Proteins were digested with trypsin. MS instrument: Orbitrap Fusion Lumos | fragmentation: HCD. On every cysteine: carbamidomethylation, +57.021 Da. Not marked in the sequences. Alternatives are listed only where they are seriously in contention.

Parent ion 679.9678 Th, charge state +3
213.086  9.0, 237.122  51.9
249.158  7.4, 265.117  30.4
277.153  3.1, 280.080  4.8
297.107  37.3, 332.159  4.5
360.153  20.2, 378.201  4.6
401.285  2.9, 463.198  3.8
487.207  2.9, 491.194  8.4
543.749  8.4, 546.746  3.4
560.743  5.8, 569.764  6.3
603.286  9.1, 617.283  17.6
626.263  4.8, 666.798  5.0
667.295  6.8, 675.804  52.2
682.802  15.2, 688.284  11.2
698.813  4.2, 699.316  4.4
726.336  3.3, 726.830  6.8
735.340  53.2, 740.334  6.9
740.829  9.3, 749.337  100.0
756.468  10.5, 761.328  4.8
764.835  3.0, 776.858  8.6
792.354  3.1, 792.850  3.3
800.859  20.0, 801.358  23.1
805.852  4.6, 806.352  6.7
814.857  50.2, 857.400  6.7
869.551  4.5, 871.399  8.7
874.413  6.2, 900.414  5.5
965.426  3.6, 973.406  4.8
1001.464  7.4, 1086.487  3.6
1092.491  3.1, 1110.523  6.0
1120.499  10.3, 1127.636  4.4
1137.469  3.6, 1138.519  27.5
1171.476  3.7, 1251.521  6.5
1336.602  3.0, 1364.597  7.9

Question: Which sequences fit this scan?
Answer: TYLNGDHVTHPDFMLYD - almost certain, 99%

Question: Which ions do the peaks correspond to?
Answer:
- internal-PD, 213.086
- a2, 237.122
- internal-YL-CO, 249.158
- b2, 265.117
- internal-YL, 277.153
- y2, 297.107
- internal-PDF, 360.153
- b3, 378.201
- internal-PDFM, 491.194
- y9-H2O^2+, 560.743
- b10^2+, 569.764
- b12-H2O^2+, 666.798
- b12-NH3^2+, 667.295
- b12^2+, 675.804
- b13-H2O^2+, 740.334
- b13-NH3^2+, 740.829
- b13^2+, 749.337
- b14-H2O^2+, 805.852
- b14-H2O^2+ isotope, 806.352
- b14^2+, 814.857
- b15^2+, 871.399
- b8, 900.414
- b9, 1001.464
- a10, 1110.523
- b10, 1138.519